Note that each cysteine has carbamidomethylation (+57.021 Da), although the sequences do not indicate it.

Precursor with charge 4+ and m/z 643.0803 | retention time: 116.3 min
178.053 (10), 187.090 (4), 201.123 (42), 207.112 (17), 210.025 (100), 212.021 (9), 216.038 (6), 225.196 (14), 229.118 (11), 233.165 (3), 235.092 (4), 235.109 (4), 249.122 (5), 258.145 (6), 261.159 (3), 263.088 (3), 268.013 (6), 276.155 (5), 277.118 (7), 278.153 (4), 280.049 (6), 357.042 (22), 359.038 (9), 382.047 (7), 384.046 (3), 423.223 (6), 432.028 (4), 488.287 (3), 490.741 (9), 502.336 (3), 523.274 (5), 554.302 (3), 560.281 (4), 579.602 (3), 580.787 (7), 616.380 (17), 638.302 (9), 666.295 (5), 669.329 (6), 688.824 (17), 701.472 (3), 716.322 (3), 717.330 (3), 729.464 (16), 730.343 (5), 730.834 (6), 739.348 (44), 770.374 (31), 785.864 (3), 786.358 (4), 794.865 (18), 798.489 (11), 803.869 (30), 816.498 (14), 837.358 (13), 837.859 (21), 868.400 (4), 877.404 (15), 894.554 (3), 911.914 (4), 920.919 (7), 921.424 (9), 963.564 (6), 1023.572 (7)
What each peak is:
y2 +EK: 276.155
y3 +F: 423.223
y4 +H: 560.281
y8++: 523.274
y9++ +D: 580.787
y10++ +D: 638.302
y11++ +T: 688.824
y12++ +T: 739.348
y13++ +E: 803.869
y14++ +F: 877.404
y15++ +S: 920.919
b4: 502.336
b6 +GG: 616.380
b7 +L: 729.464
b8 +S: 816.498
b9 +F: 963.564
y2-H2O: 258.145
y12-H2O++: 730.343
y12-NH3++: 730.834
y13-H2O++: 794.865
y14-H2O++: 868.400
y15-H2O++: 911.914
b8-H2O: 798.489
a7: 701.472
y15++ isotope: 921.424
Matches: {"KLFIGGLSFETTDDSLREHFEK": 0.99}
PTMs: none
Mass error: +2.4 ppm
Bonds covered: 13 of 21
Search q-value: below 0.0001
From protein: Heterogeneous nuclear ribonucleoprotein A3 (HNRNPA3, P51991)
Position in protein: 36-57
Taxon: Homo sapiens
Measured neutral mass: 2568.292 Da

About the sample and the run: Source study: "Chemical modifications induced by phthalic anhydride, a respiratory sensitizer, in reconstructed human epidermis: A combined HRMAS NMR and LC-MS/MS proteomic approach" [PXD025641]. Species sampled: Homo sapiens. Proteins were cut into peptides with trypsin. The mass spectrometer was Q Exactive HF.